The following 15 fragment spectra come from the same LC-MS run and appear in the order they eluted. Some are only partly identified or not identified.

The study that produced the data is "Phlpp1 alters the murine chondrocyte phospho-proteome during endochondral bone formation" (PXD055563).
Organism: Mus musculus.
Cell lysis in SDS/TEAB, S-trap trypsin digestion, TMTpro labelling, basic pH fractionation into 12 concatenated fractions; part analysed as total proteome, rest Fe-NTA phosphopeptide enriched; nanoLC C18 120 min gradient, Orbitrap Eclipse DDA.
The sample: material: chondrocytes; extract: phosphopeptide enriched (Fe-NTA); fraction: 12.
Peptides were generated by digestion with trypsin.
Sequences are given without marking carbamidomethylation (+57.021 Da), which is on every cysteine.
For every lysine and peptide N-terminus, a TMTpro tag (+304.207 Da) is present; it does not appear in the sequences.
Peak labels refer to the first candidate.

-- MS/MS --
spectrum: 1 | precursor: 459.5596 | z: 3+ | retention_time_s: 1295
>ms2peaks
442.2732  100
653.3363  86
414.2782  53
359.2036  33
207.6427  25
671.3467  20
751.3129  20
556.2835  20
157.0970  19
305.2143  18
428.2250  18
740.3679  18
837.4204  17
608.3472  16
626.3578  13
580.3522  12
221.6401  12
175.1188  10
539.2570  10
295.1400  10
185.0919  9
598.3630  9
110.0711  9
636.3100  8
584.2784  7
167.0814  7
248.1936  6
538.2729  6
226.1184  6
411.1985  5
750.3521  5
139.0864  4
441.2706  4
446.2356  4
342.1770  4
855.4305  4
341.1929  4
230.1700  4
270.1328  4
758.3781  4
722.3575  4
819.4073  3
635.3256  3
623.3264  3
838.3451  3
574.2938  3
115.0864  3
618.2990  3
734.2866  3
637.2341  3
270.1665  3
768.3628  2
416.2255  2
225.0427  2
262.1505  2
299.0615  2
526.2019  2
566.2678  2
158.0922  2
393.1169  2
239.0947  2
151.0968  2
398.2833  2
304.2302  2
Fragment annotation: [(110.07, "Imm-H"), (157.10, "int PS-CO"), (158.09, "y1-NH3"), (167.08, "int PS-H2O"), (175.12, "y1"), (185.09, "int PS"), (221.64, "b1^2+"), (226.12, "int PQ"), (262.15, "y2"), (270.17, "b2^2+"), (305.21, "whole tag"), (341.19, "y3-H2O"), (342.18, "y3-NH3"), (359.20, "y3"), (393.12, "int PQS(ph)"), (414.28, "a1"), (428.23, "y4-H3PO4"), (442.27, "b1"), (526.20, "y4"), (556.28, "y5-H3PO4"), (598.36, "a3"), (608.35, "b3-H2O"), (626.36, "b3"), (637.23, "y5-NH3"), (653.34, "y6-H3PO4"), (734.29, "y6-NH3"), (740.37, "y7-H3PO4"), (751.31, "y6"), (837.42, "y8-H3PO4"), (838.35, "y7")]
Putative peptide: HPSPQS(ph)PSR (confidence 0.99)
Calculated mass: 1375.6570 Da | Protein's organism: Mus musculus | Residues the ladder does not order: P4-Q5

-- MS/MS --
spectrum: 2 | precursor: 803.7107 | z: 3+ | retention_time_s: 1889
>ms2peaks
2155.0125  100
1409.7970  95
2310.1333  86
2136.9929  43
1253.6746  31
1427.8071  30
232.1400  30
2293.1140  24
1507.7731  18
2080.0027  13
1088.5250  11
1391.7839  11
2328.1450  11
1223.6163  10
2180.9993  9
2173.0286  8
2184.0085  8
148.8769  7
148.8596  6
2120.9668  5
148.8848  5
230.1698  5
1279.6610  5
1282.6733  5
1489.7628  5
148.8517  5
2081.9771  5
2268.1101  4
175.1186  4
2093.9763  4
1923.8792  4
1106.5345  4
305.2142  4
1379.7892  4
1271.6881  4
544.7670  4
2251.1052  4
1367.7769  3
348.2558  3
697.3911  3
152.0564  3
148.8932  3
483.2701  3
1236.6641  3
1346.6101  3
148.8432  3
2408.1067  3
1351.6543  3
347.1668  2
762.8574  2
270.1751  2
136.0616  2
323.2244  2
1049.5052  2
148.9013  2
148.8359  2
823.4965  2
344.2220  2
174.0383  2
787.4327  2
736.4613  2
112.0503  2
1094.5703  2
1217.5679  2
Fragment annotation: [(175.12, "y1"), (232.14, "y2"), (305.21, "whole tag"), (347.17, "y3"), (483.27, "y6^2+"), (544.77, "b8-H3PO4^2+"), (762.86, "y11^2+"), (787.43, "b5-H3PO4"), (1088.53, "b8-H3PO4"), (1094.57, "y7"), (1217.57, "b9-H3PO4"), (1223.62, "y8"), (1346.61, "b10-H3PO4"), (2080.00, "b14-H3PO4")]
Putative peptide: GS(ph)RAEGEDEEGKEDGR (confidence 0.90)
Calculated mass: 2408.1102 Da | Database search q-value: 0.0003 | Protein's organism: Mus musculus | Residues the ladder does not order: G1-E5, G6-D8, G11-E13

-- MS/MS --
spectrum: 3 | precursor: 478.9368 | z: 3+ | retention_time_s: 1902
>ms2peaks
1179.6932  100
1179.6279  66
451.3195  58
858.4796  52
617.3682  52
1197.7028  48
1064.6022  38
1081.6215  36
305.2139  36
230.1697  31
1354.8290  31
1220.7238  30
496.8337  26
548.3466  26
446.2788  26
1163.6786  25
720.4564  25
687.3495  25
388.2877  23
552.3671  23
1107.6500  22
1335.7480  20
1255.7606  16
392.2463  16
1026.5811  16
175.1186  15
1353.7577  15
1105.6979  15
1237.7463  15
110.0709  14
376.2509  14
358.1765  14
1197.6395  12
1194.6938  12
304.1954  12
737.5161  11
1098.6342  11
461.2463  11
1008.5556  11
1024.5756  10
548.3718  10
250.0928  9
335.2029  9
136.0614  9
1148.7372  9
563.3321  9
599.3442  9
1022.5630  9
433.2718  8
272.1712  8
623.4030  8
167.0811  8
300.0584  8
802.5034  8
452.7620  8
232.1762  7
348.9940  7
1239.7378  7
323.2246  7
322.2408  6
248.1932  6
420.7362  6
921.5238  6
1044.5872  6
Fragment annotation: [(305.21, "whole tag"), (358.18, "b3^2+"), (392.25, "b1"), (446.28, "parent-H3PO4^3+"), (451.32, "y1"), (548.35, "b2"), (552.37, "y2"), (617.37, "b3-H3PO4"), (623.40, "y3"), (687.35, "a3"), (720.46, "y4")]
Putative peptide: SRS(ph)PATK (confidence 0.99)
Calculated mass: 1433.7889 Da | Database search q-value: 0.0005 | Protein's organism: Mus musculus | Residues the ladder does not order: none

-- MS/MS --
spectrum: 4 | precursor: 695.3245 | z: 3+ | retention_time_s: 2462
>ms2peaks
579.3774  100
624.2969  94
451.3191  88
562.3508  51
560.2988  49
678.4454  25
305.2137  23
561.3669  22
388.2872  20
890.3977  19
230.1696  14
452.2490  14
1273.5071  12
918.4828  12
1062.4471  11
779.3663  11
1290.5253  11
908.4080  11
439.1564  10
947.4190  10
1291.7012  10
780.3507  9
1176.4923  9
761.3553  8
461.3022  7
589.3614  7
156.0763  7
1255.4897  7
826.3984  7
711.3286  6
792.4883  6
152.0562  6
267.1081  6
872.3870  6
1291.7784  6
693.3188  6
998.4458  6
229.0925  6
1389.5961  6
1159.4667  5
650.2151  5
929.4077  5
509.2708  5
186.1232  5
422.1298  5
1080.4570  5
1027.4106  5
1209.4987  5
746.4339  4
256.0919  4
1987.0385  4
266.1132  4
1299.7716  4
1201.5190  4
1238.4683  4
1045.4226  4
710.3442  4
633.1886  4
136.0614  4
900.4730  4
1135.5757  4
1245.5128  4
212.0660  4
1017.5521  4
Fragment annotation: [(229.09, "int NN"), (305.21, "whole tag"), (451.32, "y1"), (452.25, "b1"), (509.27, "b2"), (560.30, "b3-CH4SO"), (561.37, "y2-H2O"), (562.35, "y2-NH3"), (579.38, "y2"), (624.30, "b3"), (678.45, "y3"), (693.32, "b4-H2O"), (711.33, "b4"), (780.35, "b5-H3PO4"), (792.49, "y4"), (908.41, "b6-H3PO4"), (1080.46, "b8-H3PO4")]
Putative peptide: M(ox)GDSS(ph)QGDNNVQK (confidence 0.95)
Calculated mass: 2082.9538 Da | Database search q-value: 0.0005 | Protein's organism: Mus musculus | Residues the ladder does not order: S5-N9

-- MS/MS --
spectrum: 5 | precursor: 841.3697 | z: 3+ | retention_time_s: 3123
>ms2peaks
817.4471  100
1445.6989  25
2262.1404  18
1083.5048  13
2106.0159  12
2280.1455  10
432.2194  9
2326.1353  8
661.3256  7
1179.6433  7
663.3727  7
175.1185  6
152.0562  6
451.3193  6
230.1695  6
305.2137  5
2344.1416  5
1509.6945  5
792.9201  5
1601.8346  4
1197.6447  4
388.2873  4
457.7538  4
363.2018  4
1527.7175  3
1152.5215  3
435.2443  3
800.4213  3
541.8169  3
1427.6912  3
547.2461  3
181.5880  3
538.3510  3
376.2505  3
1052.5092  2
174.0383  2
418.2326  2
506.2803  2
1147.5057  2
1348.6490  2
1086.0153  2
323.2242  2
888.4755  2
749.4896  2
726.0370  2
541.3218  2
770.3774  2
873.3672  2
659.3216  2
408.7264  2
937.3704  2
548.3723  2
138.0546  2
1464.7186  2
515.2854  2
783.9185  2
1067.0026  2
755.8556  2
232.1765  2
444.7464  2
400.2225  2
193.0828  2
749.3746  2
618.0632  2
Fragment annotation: [(175.12, "y1"), (305.21, "whole tag"), (432.22, "y3"), (457.75, "b6-H3PO4^2+"), (506.28, "b7-H3PO4^2+"), (547.25, "y4"), (663.37, "b3"), (817.45, "b5-H3PO4"), (873.37, "y7-CH4SO"), (937.37, "y7"), (1083.50, "y9-CH4SO"), (1147.51, "y9"), (1509.69, "y13-H3PO4")]
Putative peptide: SRDAT(ph)PPVS(ph)PINM(ox)EDQER (confidence 0.99)
Calculated mass: 2521.0882 Da | Protein's organism: Mus musculus | Residues the ladder does not order: S1-D3, A4-S9, P10-I11, N12-E14, Q16-E17

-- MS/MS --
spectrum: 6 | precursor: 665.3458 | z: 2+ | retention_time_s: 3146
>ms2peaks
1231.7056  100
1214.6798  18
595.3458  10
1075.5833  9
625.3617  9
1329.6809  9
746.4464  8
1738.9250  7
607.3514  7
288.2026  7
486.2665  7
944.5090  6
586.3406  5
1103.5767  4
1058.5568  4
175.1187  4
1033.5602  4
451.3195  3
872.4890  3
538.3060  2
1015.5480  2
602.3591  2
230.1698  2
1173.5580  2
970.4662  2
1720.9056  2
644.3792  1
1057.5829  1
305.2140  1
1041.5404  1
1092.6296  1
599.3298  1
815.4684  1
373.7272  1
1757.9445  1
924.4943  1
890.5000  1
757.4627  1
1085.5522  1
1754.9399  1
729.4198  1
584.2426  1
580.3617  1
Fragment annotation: [(175.12, "y1"), (288.20, "y2"), (305.21, "whole tag"), (373.73, "b4^2+"), (486.27, "y4-H3PO4"), (584.24, "y4"), (729.42, "b4-NH3"), (746.45, "b4"), (815.47, "b5-H3PO4"), (944.51, "b6-H3PO4"), (1329.68, "parent")]
Putative peptide: GRLDS(ph)ELR (confidence 0.90)
Calculated mass: 1328.6774 Da | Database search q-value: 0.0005 | Residues the ladder does not order: G1-D4, S5-E6

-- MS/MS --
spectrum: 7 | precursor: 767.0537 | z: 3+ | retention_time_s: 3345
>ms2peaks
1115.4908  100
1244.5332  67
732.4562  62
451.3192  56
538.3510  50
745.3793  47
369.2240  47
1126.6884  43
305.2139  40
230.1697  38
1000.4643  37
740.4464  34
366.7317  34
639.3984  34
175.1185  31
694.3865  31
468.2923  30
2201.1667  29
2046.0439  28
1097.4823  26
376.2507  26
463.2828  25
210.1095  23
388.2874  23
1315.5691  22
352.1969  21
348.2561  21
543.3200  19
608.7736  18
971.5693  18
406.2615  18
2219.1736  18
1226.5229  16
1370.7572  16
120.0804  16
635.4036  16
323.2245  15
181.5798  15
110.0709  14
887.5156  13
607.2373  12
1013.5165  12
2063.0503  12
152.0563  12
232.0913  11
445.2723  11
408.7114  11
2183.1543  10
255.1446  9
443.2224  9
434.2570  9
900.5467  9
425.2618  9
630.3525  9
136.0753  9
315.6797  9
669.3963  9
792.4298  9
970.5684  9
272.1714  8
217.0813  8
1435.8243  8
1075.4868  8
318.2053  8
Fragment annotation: [(175.12, "y1"), (255.14, "y2-NH3"), (272.17, "y2"), (305.21, "whole tag"), (348.26, "a1"), (352.20, "y3-NH3"), (369.22, "y3"), (376.25, "b1"), (445.27, "b2-H2O"), (463.28, "b2"), (468.29, "y4"), (694.39, "y6"), (1075.49, "b8-H3PO4"), (1126.69, "y7"), (1370.76, "y9")]
Putative peptide: ASPS(ph)SDEDKPEVPPR (confidence 0.45) or ASPSS(ph)DEDKPEVPPR (confidence 0.45) or AS(ph)PSSDEDKPEVPPR (confidence 0.05)
Protein's organism: Mus musculus

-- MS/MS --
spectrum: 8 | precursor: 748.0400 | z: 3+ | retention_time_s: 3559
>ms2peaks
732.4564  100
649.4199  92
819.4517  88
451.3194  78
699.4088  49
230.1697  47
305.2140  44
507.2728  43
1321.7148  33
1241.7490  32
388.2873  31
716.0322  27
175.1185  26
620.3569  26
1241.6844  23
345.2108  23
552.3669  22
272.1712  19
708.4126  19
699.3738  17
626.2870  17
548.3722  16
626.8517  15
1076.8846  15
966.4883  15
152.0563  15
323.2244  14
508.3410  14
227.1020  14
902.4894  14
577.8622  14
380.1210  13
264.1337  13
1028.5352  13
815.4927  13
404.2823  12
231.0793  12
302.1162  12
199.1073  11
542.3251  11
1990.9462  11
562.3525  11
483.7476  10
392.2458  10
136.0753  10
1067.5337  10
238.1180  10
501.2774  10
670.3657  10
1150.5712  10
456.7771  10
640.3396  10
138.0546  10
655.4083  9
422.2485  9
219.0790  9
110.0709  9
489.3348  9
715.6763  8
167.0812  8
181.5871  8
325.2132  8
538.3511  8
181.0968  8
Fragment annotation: [(305.21, "whole tag"), (325.21, "y3^2+"), (380.12, "int PTT(ph)"), (392.25, "b1"), (451.32, "y1"), (507.27, "b2"), (552.37, "y2"), (620.36, "b3"), (649.42, "y3"), (732.46, "y4-H3PO4"), (819.45, "b5"), (902.49, "b6-CH4SO"), (966.49, "b6"), (1028.54, "y6"), (1067.53, "b7"), (1150.57, "b8-CH4SO")]
Putative peptide: SDLQAM(ox)TM(ox)PTT(ph)PTK (confidence 0.95)
Calculated mass: 2241.0919 Da | Protein's organism: Mus musculus | Residues the ladder does not order: Q4-A5, P9-T11

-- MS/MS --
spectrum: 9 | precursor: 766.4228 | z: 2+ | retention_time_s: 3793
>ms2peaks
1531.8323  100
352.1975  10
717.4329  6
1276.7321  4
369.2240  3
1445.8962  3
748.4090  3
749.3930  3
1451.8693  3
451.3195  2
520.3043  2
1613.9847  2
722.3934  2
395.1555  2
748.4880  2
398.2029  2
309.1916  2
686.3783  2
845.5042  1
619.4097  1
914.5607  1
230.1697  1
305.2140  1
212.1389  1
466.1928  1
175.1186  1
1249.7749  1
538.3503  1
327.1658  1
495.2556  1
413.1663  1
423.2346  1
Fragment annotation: [(305.21, "whole tag"), (451.32, "y1"), (520.30, "b3"), (538.35, "y2"), (686.38, "b5-H3PO4"), (717.43, "parent-H3PO4^2+"), (748.49, "y4"), (914.56, "y6-H3PO4"), (1531.83, "parent")]
Putative peptide: SGAPS(ph)PLSK (confidence 0.90)
Calculated mass: 1530.8304 Da | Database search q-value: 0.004 | Protein's organism: Mus musculus | Residues the ladder does not order: S1-A3, P4-S5, P6-L7

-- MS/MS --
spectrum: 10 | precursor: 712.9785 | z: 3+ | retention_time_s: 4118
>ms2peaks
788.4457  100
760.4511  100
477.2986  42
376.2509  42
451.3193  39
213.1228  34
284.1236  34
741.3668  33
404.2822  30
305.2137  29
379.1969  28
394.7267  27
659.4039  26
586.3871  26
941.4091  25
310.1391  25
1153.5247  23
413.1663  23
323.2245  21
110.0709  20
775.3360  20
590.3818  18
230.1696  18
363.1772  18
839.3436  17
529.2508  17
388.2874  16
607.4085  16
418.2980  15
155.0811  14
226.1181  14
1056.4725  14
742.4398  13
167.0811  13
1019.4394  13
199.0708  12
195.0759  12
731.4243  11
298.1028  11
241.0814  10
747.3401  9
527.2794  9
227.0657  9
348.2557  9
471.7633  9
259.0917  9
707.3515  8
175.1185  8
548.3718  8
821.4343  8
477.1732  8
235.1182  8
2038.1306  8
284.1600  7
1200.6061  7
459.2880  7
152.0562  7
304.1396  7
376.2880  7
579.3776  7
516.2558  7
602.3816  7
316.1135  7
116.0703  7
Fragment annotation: [(110.07, "Imm-H"), (116.07, "y1"), (213.12, "y2"), (284.12, "int EPG"), (298.10, "int GEE-H2O"), (305.21, "whole tag"), (316.11, "int GEE"), (348.26, "a1"), (363.18, "int PQH"), (376.25, "b1"), (379.20, "y4-H3PO4"), (413.17, "int EPGE"), (459.29, "b2-H2O"), (477.17, "y4"), (477.30, "b2"), (516.26, "y5-H3PO4"), (590.38, "b3"), (659.40, "b4-H3PO4"), (741.37, "y7-H3PO4"), (788.45, "b5-H3PO4"), (839.34, "y7"), (1056.47, "y10-H3PO4"), (1153.52, "y11-H3PO4"), (1200.61, "b9-H3PO4")]
Putative peptide: ATLS(ph)EPGEEPQHPS(ph)PP (confidence 0.99)
Calculated mass: 2135.9138 Da | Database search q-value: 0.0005 | Protein's organism: Mus musculus | Residues the ladder does not order: S4-E9, P10-H12, P13-S14

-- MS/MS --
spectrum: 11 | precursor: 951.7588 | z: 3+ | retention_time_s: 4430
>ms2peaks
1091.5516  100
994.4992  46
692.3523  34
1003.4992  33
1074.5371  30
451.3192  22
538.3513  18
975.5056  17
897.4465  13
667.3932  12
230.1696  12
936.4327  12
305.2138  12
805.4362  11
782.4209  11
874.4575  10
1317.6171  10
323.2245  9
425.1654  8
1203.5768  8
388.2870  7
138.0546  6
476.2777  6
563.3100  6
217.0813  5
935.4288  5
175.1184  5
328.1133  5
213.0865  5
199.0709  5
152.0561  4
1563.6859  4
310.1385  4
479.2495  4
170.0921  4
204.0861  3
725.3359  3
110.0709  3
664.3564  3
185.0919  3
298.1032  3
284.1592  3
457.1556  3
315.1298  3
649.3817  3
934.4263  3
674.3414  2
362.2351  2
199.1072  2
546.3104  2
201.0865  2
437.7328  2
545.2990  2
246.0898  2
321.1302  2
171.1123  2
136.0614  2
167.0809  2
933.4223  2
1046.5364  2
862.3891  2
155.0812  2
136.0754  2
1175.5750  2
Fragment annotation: [(171.11, "int TP-CO"), (185.09, "int PD-CO"), (199.07, "int SE-H2O"), (199.11, "int TP"), (201.09, "int EA"), (213.09, "int PD"), (217.08, "int SE"), (246.09, "int NM"), (305.21, "whole tag"), (310.14, "int PPD"), (315.13, "int AEN"), (328.11, "int PDD"), (362.24, "b1"), (425.17, "int PPDD"), (451.32, "y1"), (457.16, "int PDDE"), (476.28, "b2"), (538.35, "y2"), (545.30, "b3-H2O"), (563.31, "b3"), (649.38, "y3-H2O"), (664.36, "a4"), (667.39, "y3"), (674.34, "b4-H2O"), (692.35, "b4"), (782.42, "y4"), (805.44, "b5"), (874.46, "b6-H3PO4"), (897.45, "y5"), (994.50, "y6"), (1003.50, "b7-H3PO4"), (1074.54, "b8-H3PO4"), (1091.55, "y7"), (1175.58, "y8-NH3"), (1203.58, "b9-H3PO4"), (1317.62, "b10-H3PO4"), (1563.69, "b12-H3PO4")]
Putative peptide: GNSELS(ph)EAENMDTPPDDESK (confidence 0.99)
Calculated mass: 2852.2556 Da | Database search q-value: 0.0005 | Protein's organism: Mus musculus | Residues the ladder does not order: S6-T13

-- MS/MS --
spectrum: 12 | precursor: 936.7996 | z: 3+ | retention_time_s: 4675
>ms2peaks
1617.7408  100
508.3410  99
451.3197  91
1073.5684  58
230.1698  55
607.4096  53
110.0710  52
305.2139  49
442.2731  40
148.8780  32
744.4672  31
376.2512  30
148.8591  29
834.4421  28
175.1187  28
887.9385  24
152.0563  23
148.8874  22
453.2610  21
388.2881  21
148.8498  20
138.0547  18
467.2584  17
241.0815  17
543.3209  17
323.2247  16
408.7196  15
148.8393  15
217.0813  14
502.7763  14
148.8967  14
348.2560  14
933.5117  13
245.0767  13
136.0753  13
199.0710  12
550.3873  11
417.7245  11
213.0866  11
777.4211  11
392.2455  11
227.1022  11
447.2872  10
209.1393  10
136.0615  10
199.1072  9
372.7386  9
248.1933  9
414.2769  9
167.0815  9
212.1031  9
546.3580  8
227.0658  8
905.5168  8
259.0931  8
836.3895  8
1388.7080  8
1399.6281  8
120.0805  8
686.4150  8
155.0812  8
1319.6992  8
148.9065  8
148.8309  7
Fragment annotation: [(110.07, "Imm-H"), (120.08, "Imm-F"), (305.21, "whole tag"), (372.74, "y4^2+"), (408.72, "b5-H2O^2+"), (414.28, "a1"), (417.72, "b5^2+"), (442.27, "b1"), (451.32, "y1"), (467.26, "b6^2+"), (502.78, "b7^2+"), (508.34, "y2"), (543.32, "b2"), (607.41, "y3"), (744.47, "y4"), (777.42, "b4"), (834.44, "b5"), (905.52, "a6"), (933.51, "b6"), (1073.57, "b8-H2O"), (1319.70, "b10"), (1388.71, "b11-H3PO4")]
Putative peptide: HTFSGVASVES(ph)SSGEAFHVGK (confidence 0.35) or HTFSGVASVESSS(ph)GEAFHVGK (confidence 0.30) or HTFSGVASVESS(ph)SGEAFHVGK (confidence 0.25) or HTFSGVAS(ph)VESSSGEAFHVGK (confidence 0.15)
Protein's organism: Bos taurus

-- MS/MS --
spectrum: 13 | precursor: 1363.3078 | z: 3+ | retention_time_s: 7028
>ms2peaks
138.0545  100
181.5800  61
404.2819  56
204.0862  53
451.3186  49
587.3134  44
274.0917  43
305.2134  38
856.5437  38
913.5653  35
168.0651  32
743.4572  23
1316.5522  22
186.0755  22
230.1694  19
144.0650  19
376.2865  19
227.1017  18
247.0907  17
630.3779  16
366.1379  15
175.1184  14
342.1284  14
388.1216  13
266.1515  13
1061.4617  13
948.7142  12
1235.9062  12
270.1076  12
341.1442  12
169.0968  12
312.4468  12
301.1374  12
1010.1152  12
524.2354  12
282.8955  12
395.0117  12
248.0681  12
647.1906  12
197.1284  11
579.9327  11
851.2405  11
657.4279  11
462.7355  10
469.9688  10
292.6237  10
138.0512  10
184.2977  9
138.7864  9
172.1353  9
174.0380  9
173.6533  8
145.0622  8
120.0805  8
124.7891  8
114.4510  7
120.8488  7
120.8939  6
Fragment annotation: [(175.12, "y1"), (270.11, "int GPD"), (305.21, "whole tag"), (341.14, "int PDQ"), (342.13, "int PED"), (376.29, "a1"), (404.28, "b1"), (587.31, "y5"), (630.38, "b3"), (743.46, "b4"), (856.54, "b5"), (913.57, "b6"), (1061.46, "y9"), (1316.55, "y12-H3PO4")]
Putative peptide: VPELLGPEDQLVLGPDQPEDEVGES(ph)SEEEPVESR (confidence 0.75) or VPELLGPEDQLVLGPDQPEDEVGESS(ph)EEEPVESR (confidence 0.10)
Protein's organism: Mus musculus

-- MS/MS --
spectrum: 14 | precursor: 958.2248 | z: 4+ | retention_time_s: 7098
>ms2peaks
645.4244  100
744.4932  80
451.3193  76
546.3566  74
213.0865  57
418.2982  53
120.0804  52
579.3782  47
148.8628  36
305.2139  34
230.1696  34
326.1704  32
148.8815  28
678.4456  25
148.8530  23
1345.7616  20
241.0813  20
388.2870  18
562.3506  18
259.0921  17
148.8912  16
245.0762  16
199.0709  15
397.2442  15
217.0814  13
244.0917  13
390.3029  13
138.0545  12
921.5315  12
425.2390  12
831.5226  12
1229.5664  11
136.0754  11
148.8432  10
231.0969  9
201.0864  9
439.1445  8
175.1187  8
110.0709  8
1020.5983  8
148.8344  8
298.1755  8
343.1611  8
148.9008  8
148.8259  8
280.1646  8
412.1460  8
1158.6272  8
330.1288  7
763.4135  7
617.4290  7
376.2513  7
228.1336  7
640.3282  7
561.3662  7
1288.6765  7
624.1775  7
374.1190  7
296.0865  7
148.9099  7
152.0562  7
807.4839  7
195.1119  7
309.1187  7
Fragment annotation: [(199.07, "int SE-H2O"), (201.09, "int EA"), (213.09, "int PD"), (217.08, "int SE"), (228.13, "int QV"), (231.10, "int EE-CO"), (241.08, "int EE-H2O"), (244.09, "int NE"), (245.08, "int DE"), (259.09, "int EE"), (305.21, "whole tag"), (326.17, "int PDI"), (330.13, "int EEA"), (343.16, "int VNE"), (374.12, "int DEE"), (390.30, "a1"), (418.30, "b1"), (425.24, "int LVPD"), (451.32, "y1"), (546.36, "b2"), (561.37, "y2-H2O"), (562.35, "y2-NH3"), (579.38, "y2"), (617.43, "a3"), (645.42, "b3"), (678.45, "y3"), (744.49, "b4"), (807.48, "y4"), (831.52, "b5"), (921.53, "y5"), (1020.60, "y6"), (1158.63, "b8-H3PO4"), (1345.76, "y9")]
Putative peptide: LQVVSES(ph)EEEGGADEEEALVPDIVNEVQK (confidence 0.80) or LQVVS(ph)ESEEEGGADEEEALVPDIVNEVQK (confidence 0.10)
Protein's organism: Mus musculus

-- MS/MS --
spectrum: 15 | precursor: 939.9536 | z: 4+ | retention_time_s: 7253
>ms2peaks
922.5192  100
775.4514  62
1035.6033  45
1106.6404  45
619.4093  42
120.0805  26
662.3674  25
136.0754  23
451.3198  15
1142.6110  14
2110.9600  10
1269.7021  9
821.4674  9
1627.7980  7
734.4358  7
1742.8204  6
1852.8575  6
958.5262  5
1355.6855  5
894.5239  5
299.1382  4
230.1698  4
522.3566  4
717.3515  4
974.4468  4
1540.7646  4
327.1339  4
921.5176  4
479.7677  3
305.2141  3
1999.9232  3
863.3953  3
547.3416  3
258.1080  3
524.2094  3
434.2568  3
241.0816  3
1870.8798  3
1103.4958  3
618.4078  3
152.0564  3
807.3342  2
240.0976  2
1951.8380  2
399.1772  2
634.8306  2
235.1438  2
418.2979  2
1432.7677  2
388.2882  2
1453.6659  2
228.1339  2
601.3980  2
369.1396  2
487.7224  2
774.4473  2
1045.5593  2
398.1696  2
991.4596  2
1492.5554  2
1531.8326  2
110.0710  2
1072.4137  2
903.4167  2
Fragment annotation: [(110.07, "Imm-H"), (120.08, "Imm-F"), (136.08, "Imm-Y"), (228.13, "int VQ"), (240.10, "int QE-H2O"), (258.11, "int QE"), (299.14, "int YY-CO"), (305.21, "whole tag"), (327.13, "int YY"), (398.17, "int AYY"), (434.26, "b1"), (451.32, "y1"), (479.77, "y6^2+"), (522.36, "y2"), (524.21, "int PSHSD"), (547.34, "b2"), (601.40, "y3-H2O"), (619.41, "y3"), (634.83, "y10-H3PO4^2+"), (662.37, "b3"), (734.44, "y4"), (775.45, "b4"), (821.47, "y5"), (863.40, "y14^2+"), (894.52, "a5"), (922.52, "b5"), (958.53, "y6"), (1035.60, "b6"), (1045.56, "y7"), (1106.64, "b7"), (1142.61, "y8"), (1269.70, "b8"), (1355.69, "y11-H3PO4"), (1432.77, "b9"), (1453.67, "y11"), (1531.83, "b10"), (1540.76, "y13-H3PO4"), (1627.80, "y14-H3PO4"), (1742.82, "y15-H3PO4"), (1870.88, "y16-H3PO4"), (1951.84, "y16-NH3"), (1999.92, "y17-H3PO4")]
Putative peptide: ELDLFLAYYVQEQDSGQSGS(ph)PSHSDPAK (confidence 0.95)
Calculated mass: 3755.7853 Da | Residues the ladder does not order: Q11-D14, S15-Q17, S18-S20